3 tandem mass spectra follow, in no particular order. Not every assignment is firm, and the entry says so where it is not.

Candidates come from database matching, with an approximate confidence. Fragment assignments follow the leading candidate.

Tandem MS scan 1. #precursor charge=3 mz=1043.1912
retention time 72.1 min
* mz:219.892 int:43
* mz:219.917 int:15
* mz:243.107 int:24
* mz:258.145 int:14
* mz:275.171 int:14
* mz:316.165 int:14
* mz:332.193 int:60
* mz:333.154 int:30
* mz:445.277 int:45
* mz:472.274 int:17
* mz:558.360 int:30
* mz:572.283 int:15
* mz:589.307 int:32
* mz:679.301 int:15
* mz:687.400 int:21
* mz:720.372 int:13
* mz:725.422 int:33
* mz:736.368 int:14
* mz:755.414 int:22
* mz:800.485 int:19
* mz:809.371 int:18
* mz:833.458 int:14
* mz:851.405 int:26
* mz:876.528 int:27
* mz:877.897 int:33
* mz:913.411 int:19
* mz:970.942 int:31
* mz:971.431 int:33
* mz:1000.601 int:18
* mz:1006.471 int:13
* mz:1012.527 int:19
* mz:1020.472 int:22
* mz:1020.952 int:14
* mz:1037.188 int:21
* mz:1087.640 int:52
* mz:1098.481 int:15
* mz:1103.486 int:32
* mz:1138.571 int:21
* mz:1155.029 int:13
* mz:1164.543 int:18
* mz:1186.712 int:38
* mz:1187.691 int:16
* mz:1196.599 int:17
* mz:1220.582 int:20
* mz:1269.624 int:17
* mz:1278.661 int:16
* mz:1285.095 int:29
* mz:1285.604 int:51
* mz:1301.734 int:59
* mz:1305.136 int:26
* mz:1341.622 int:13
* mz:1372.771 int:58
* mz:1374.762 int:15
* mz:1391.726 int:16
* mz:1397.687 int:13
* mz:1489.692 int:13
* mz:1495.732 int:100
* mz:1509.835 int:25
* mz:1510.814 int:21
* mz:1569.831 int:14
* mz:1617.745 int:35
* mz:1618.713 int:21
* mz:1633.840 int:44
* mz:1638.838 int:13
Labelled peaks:
- 275.171: y2 +QK
- 332.193: y3 +G
- 445.277: y4 +L
- 558.360: y5 +I
- 687.400: y6 +E
- 800.485: y7 +L
- 1000.601: y9 +SI
- 1087.640: y10 +S
- 1186.712: y11 +V
- 1301.734: y12 +D
- 1372.771: y13 +A
- 1509.835: y14 +H
- 755.414: y14^2
- 1638.838: y15 +E
- 1012.527: y20^2
- 1138.571: y22^2 +HD
- 1269.624: y24^2 +FD
- 1305.136: y25^2 +A
- 333.154: b3 +NAF
- 1489.692: b14
- 1618.713: b15 +E
- 971.431: b18^2 +HAD
- 1020.952: b19^2 +V
- 1164.543: b22^2 +SSI
- 1285.604: b24^2 +LE
- 258.145: y2-17
- 572.283: b5-18
- 1037.188: precursor-18^3
Best candidate: NAFK(+58.01)AFDHDGAGSIEHADVSSILEILGQK
Certainty: moderate

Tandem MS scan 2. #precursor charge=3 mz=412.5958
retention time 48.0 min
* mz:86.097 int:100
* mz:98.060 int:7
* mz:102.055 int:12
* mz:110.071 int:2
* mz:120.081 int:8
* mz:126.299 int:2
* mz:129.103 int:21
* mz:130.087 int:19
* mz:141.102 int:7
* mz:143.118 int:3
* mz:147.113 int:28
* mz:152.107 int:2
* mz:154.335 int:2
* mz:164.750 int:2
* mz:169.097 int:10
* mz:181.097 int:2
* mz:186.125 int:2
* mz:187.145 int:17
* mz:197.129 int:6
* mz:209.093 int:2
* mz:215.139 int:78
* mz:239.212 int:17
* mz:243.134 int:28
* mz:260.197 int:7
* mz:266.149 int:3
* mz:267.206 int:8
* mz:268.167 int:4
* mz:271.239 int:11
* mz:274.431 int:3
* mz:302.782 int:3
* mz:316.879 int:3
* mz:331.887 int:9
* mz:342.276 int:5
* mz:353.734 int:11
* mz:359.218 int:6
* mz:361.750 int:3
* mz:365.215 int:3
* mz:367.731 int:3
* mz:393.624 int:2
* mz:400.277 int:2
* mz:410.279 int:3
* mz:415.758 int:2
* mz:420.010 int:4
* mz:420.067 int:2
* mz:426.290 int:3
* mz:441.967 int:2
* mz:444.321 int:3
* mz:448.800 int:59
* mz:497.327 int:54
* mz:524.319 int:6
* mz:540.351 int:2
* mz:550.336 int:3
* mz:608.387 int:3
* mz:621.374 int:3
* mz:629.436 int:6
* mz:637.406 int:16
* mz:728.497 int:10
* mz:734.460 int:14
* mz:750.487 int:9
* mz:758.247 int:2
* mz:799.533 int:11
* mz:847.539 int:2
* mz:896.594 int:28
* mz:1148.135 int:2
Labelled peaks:
- 147.113: y1 +K
- 260.197: y2 +I
- 187.145: y3^2 +L
- 444.321: y4 +A
- 629.436: y5 +K(+57.02)
- 728.497: y6 +V
- 400.277: y7^2 +A
- 896.594: y8 +P
- 448.800: y8^2
- 497.327: y9^2 +P
- 331.887: y9^3
- 243.134: b2 +LE
- 129.103: y1-18
- 130.087: y1-17
- 215.139: a2
- 141.102: int PA-28
- 169.097: int PA
- 266.149: int PPA
- 268.167: int PAV
- 524.319: int PAVK(+57.02)A
- 550.336: int PPAVK(+57.02)
- 621.374: int PPAVK(+57.02)A
- 637.406: int PAVK(+57.02)AL
- 86.097: Imm-L/I
- 102.055: Imm-E
Best candidate: LEPPAVK(+57.02)ALIK
Certainty: strong
Mods: carbamidomethylation on K7; Cleavages seen: 9 of 10

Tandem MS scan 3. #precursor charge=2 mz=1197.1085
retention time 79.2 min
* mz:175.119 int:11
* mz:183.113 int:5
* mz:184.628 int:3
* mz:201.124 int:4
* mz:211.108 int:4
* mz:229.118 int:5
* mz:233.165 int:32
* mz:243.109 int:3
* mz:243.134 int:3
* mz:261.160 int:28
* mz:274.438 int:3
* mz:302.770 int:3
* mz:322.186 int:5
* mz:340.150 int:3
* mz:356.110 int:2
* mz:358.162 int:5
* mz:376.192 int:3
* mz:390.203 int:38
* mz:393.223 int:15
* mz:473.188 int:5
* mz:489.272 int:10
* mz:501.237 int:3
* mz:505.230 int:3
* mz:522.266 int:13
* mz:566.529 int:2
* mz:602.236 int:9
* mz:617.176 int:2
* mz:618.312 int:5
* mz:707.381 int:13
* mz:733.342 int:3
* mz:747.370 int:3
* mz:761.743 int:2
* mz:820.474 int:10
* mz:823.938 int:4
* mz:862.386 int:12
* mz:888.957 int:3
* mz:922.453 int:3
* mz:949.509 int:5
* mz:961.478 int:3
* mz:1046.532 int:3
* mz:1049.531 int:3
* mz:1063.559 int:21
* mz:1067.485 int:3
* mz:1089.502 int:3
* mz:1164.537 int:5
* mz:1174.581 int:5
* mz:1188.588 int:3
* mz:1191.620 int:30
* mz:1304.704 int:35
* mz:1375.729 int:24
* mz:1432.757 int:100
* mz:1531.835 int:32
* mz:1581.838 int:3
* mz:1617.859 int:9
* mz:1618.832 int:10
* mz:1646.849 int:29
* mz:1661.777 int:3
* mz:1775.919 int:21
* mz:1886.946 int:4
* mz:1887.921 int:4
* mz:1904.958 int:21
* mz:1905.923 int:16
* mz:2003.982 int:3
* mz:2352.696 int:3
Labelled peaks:
- 175.119: y1 +R
- 322.186: y2 +F
- 393.223: y3 +A
- 522.266: y4 +E
- 707.381: y5 +K(+57.02)
- 820.474: y6 +L
- 949.509: y7 +E
- 1063.559: y8 +N
- 1191.620: y9 +Q
- 1304.704: y10 +L
- 1375.729: y11 +A
- 1432.757: y12 +G
- 1531.835: y13 +V
- 1646.849: y14 +D
- 823.938: y14^2
- 1775.919: y15 +E
- 1904.958: y16 +E
- 2003.982: y17 +V
- 261.160: b2 +FI
- 390.203: b3 +E
- 489.272: b4 +V
- 618.312: b5 +E
- 747.370: b6 +E
- 862.386: b7 +D
- 1089.502: b10 +VGA
- 376.192: y3-17
- 1046.532: y8-17
- 1174.581: y9-17
- 1886.946: y16-18
- 1887.921: y16-17
- 233.165: a2
- 1188.588: precursor-17^2
- 201.124: int EV-28
- 211.108: int EV-18
- 229.118: int EV
- 243.109: int QN
- 243.134: int IE
- 340.150: int EVE-18
- 358.162: int EVE
- 473.188: int VEED
Best candidate: FIEVEEDVGALQNELK(+57.02)EAFR
Certainty: strong
Mods: carbamidomethylation on K16; Cleavages seen: 18 of 19

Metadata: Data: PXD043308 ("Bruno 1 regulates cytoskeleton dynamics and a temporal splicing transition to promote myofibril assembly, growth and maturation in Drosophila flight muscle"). Source organism: Drosophila melanogaster. The study examines how the CELF family RNA-binding protein Bruno 1 (Bru1) controls myofibril assembly, growth and maturation and a developmental splicing transition in Drosophila indirect flight muscle. Whole-proteome label-free mass spectrometry compared control (w1118) and bru1 mutant (bru1M2) flight muscle at 72 h after puparium formation and in 1-day adults, with 4 biological replicates per genotype, alongside mRNA-Seq. Proteolytic enzyme: trypsin. Spectra were acquired by HCD fragmentation; the instrument was Q Exactive HF.